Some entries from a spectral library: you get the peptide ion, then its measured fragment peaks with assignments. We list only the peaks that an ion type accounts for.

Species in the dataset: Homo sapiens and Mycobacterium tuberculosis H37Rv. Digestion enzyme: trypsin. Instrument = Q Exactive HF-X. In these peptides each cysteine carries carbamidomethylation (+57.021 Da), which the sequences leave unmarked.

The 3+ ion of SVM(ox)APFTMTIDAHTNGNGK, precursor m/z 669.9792
x = 110.072, relInt = 526, id = Imm-H; x = 120.078, relInt = 999, id = Imm-F; x = 147.111, relInt = 485, id = y_1; x = 187.105, relInt = 717, id = b_2; x = 334.143, relInt = 587, id = b_3;
x = 590.289, relInt = 244, id = y_6; x = 680.322, relInt = 170, id = y_13 2+; x = 727.348, relInt = 217, id = y_7; x = 798.386, relInt = 269, id = y_8; x = 802.380, relInt = 326, id = y_15 2+;
x = 913.413, relInt = 346, id = y_9; x = 1026.497, relInt = 209, id = y_10; x = 1127.544, relInt = 309, id = y_11; x = 1359.633, relInt = 204, id = y_13
Conf.: firm

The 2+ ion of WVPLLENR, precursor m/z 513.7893
x = 159.092, relInt = 182, id = Imm-W; x = 175.119, relInt = 181, id = y_1; x = 183.149, relInt = 304, id = PL-CO internal; x = 211.144, relInt = 125, id = PL internal; x = 258.160, relInt = 520, id = a_2;
x = 286.155, relInt = 72, id = b_2; x = 289.163, relInt = 81, id = y_2; x = 371.217, relInt = 380, id = y_6 2+; x = 531.287, relInt = 323, id = y_4; x = 644.375, relInt = 187, id = y_5;
x = 741.425, relInt = 999, id = y_6
Conf.: firm

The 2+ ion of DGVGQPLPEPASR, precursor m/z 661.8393
x = 101.071, relInt = 42, id = Imm-Q; x = 129.102, relInt = 129, id = GV-CO internal; x = 145.061, relInt = 49, id = a_2; x = 157.097, relInt = 31, id = GV internal; x = 173.056, relInt = 80, id = b_2;
x = 175.119, relInt = 79, id = y_1; x = 183.149, relInt = 43, id = PL-CO internal; x = 186.087, relInt = 51, id = GQ internal; x = 211.144, relInt = 54, id = PL internal; x = 244.129, relInt = 73, id = a_3;
x = 272.124, relInt = 197, id = b_3; x = 328.672, relInt = 60, id = y_6 2+; x = 329.146, relInt = 64, id = b_4; x = 430.241, relInt = 166, id = y_4; x = 439.193, relInt = 30, id = b_5-H2O;
x = 457.207, relInt = 52, id = b_5; x = 656.337, relInt = 316, id = y_6; x = 769.422, relInt = 31, id = y_7; x = 866.473, relInt = 999, id = y_8; x = 1034.528, relInt = 42, id = y_10-NH3;
x = 1051.551, relInt = 82, id = y_10
Conf.: firm